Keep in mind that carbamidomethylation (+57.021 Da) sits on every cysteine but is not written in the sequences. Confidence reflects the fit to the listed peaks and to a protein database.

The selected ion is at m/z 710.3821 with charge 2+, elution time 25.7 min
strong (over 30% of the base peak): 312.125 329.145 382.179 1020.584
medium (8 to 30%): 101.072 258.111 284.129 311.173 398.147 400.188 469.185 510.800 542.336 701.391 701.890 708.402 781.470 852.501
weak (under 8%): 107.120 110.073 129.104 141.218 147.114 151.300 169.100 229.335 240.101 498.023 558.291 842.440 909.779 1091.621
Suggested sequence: QEAAPAAAPAPAAGVK (prob. 90%)
Modified residues: none; Intensity explained: 81%; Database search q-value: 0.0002; Protein match: Dihydrolipoyllysine-residue acetyltransferase component of pyruvate dehydrogenase complex (aceF, P06959); Location: 192-207; Taxon: Escherichia coli; Neutral mass: 1418.750 Da
What each peak is: y12+ = 1020.584, b3-NH3+ = 312.125, b3+ = 329.145, b4-H2O+ = 382.179, b2+ = 258.111, y9+ = 781.470, y6+ = 542.336, b4+ = 400.188, precursor-NH3++ = 701.890, int AAPA = 311.173, a1+ = 101.072, precursor-H2O++ = 701.391, y10+ = 852.501, y12++ = 510.800, y13+ = 1091.621, y1-H2O+ = 129.104, y1+ = 147.114, int AP = 169.100, b2-H2O+ = 240.101

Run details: Species of origin: Escherichia coli. Experimental condition: material: cells; extract: insoluble protein aggregates (detergent-washed pellet). Peptides were generated by digestion with trypsin. What were the spectra measured on? Q Exactive HF.